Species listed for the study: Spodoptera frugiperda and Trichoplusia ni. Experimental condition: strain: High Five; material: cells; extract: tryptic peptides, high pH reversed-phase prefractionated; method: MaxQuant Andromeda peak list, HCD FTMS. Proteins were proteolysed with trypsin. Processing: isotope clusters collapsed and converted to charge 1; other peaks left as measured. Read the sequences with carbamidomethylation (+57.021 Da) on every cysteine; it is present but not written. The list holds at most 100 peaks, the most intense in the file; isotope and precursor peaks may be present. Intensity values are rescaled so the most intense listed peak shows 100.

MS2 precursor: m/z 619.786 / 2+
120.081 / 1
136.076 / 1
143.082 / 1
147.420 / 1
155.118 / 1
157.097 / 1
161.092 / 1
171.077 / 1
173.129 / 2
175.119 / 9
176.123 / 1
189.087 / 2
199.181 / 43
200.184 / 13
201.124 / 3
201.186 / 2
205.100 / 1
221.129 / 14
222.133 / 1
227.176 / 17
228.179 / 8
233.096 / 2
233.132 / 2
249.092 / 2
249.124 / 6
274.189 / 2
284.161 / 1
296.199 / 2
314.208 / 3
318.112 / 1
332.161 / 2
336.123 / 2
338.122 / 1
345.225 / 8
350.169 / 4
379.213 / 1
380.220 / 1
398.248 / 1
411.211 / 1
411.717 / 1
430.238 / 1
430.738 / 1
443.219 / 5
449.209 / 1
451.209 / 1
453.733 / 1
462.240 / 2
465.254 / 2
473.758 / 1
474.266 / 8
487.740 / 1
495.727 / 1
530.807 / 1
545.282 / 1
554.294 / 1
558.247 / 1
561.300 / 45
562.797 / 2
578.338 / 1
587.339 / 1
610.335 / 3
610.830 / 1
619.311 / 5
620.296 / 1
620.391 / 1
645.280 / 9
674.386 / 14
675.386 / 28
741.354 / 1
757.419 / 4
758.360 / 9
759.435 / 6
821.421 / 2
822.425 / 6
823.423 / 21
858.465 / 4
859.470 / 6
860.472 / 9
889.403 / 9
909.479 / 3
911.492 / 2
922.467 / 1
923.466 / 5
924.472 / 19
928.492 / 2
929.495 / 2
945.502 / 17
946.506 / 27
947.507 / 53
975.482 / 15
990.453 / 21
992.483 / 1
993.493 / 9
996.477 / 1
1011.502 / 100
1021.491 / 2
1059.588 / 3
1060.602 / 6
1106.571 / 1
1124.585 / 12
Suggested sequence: TFTMLSDHMR, 0.90
Modified residues: none
Calculated monoisotopic mass: 1237.5584 Da
Bonds covered: 7 of 9
Species: Trichoplusia ni
Neutral mass: 1237.557 Da
Peak labels:
120.08	Imm-F
175.12	y1
176.12	y1 13C
221.13	a2
222.13	a2 13C
249.12	b2
332.16	b3-H2O
350.17	b3
443.22	y3
495.73	y8++
558.25	y4
645.28	y5
758.36	y6
889.40	y7
990.45	y8